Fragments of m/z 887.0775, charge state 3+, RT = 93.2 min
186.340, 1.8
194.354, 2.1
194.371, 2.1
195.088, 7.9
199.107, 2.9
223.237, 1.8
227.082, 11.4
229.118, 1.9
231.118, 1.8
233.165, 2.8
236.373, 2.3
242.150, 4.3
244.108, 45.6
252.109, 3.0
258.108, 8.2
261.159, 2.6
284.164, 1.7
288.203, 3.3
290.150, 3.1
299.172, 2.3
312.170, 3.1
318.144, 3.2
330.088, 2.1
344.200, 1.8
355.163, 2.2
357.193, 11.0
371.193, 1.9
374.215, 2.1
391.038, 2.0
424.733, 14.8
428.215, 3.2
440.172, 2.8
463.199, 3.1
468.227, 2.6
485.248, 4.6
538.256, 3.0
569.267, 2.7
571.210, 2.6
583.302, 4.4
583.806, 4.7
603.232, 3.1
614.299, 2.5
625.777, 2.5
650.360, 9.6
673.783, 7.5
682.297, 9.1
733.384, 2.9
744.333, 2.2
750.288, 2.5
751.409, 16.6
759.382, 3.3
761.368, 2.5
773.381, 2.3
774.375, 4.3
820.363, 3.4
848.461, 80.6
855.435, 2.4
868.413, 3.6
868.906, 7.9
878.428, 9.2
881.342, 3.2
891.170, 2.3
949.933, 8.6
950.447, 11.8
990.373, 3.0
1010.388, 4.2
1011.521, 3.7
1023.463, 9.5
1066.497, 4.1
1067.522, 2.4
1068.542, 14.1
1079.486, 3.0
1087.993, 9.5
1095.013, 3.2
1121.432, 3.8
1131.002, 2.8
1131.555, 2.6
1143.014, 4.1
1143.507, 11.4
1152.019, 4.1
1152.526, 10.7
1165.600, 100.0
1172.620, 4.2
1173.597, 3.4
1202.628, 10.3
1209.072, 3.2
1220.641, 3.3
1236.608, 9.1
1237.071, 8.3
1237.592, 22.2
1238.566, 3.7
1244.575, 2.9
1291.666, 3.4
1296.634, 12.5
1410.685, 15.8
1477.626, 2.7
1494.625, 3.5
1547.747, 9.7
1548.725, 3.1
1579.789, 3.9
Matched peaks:
199.107 → PT internal
242.150 → IQ internal
244.108 → b2
252.109 → HN internal
258.108 → QE internal
288.203 → y2
299.172 → GIQ internal
318.144 → PGY internal
357.193 → b3
371.193 → IQE internal
424.733 → y8++
428.215 → GIQE internal
440.172 → GMHN internal
468.227 → b4-NH3
485.248 → b4
583.302 → y11++
583.806 → y11++ iso1
614.299 → b5
650.360 → y6
673.783 → b11-NH3++
682.297 → b11++
744.333 → b6-NH3
751.409 → y7
761.368 → b6
774.375 → y14++
848.461 → y8
868.413 → y16++
949.933 → y17++
1011.521 → y9
1023.463 → y18++
1068.542 → y10
1079.486 → y19-NH3++
1087.993 → y19++
1143.014 → y20-H2O++
1143.507 → y20-NH3++
1152.019 → y20++
1152.526 → y20++ iso1
1165.600 → y11
1237.071 → y22++
1296.634 → y12
1410.685 → y13
1494.625 → b12
1547.747 → y14
Call: WGIQEFYGMHNMPGYPTGSFAIR (very strong)
Mods: none
Chemical formula: C123H171N31O32S2
Share of listed intensity explained: 68%
Protein's organism: Paracoccus denitrificans
Precursor neutral mass: 2658.211 Da
Order taken from the database: G8-M9, G18-A21, I22-R23

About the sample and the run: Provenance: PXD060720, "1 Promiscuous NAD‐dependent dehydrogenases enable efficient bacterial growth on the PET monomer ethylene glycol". Sample source (organism): Paracoccus denitrificans SD1. Proteolysis was carried out with trypsin. Spectra from Orbitrap Exploris 480, fragmentation method HCD.